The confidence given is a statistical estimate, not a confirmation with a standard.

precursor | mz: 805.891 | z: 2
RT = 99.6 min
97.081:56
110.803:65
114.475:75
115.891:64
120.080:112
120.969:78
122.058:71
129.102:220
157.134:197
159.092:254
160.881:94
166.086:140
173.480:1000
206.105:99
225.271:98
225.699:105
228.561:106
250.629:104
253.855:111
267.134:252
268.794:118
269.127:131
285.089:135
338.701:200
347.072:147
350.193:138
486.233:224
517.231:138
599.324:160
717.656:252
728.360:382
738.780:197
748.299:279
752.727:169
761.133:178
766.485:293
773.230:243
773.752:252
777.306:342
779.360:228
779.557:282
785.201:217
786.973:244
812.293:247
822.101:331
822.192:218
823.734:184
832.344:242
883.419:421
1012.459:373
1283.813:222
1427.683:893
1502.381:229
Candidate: ALWDIETGQQTTTF (probable)
Mods: none
Monoisotopic mass: 1609.7624 Da
Cleavages seen: 5 of 13
Protein match: Guanine nucleotide-binding protein G(I)/G(S)/G(T) subunit beta-1 (GNB1, P62873)
Taxon: Homo sapiens
Order taken from the database: A1-D4, T7-T12
Peak assignments:
- 1427.68: b13-H2O
- 883.42: y8
- 728.36: b6
- 1012.46: y9
- 159.09: Imm-W
- 267.13: y2
- 486.23: b4
- 157.13: a2
- 599.32: b5
- 166.09: y1
- 120.08: Imm-F

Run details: Sample organism: Homo sapiens. The peptides under study were measured in the absence of a protease digestion step. Spectrometer: Orbitrap Fusion.